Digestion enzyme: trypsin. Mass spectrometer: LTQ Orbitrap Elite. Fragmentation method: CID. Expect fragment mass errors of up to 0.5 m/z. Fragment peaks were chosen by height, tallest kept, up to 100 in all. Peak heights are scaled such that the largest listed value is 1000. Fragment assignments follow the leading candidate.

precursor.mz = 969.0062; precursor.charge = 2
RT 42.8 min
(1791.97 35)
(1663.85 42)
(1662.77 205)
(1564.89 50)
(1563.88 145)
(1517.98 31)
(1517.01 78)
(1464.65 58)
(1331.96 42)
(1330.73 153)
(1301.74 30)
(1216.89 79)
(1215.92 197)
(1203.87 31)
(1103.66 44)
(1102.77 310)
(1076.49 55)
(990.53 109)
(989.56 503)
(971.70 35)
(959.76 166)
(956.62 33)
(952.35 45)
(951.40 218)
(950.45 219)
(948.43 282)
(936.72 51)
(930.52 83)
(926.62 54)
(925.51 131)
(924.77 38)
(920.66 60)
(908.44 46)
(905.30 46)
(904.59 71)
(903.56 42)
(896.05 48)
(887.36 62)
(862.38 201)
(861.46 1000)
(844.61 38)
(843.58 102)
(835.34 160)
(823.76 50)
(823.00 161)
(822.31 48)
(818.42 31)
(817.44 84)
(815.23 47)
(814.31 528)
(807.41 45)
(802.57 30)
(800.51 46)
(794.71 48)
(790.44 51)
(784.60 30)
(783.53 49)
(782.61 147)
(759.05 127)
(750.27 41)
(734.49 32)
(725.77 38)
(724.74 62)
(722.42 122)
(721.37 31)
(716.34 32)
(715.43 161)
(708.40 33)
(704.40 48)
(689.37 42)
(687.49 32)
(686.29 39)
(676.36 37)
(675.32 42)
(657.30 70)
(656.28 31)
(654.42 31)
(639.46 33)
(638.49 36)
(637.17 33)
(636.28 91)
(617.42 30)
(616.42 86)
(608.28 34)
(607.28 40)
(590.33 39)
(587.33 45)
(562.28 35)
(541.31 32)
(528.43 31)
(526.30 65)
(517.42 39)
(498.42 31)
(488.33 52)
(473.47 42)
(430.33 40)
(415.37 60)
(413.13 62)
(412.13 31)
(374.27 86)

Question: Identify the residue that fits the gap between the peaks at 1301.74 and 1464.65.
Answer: That is a gap of 162.91, so it matches tyrosine (Y) (residue mass 163.06).

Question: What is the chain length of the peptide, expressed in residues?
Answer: Peptide length = 16 residues.

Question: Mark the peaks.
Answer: 374.27 = y3, 473.47 = y4, 636.28 = y5, 861.46 = y7, 989.56 = y8, 1102.77 = y9, 1215.92 = y10, 1330.73 = y11, 759.05 = y13^2, 607.28 = b5, 722.42 = b6, 835.34 = b7, 948.43 = b8, 1076.49 = b9, 1301.74 = b11, 1464.65 = b12, 1563.88 = b13, 782.61 = b13^2, 1662.77 = b14, 843.58 = y7-H2O, 814.31 = y14-H2O^2, 590.33 = b5-NH3, 817.44 = b7-H2O, 930.52 = b8-H2O, 807.41 = a7, 823.00 = y14^2 or b14-H2O^2, 959.76 = parent-H2O^2, 637.17 = y5 M+1, 844.61 = y7-H2O M+1, 862.38 = y7 M+1, 990.53 = y8 M+1, 1103.66 = y9 M+1, 1216.89 = y10 M+1, 1564.89 = b13 M+1, 1663.85 = b14 M+1

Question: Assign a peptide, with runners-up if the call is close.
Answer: YEQGEDIIKPQYVVQK
Confidence: 99%

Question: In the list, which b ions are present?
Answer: b5, b6, b7, b8, b9, b11, b12, b13 and b14.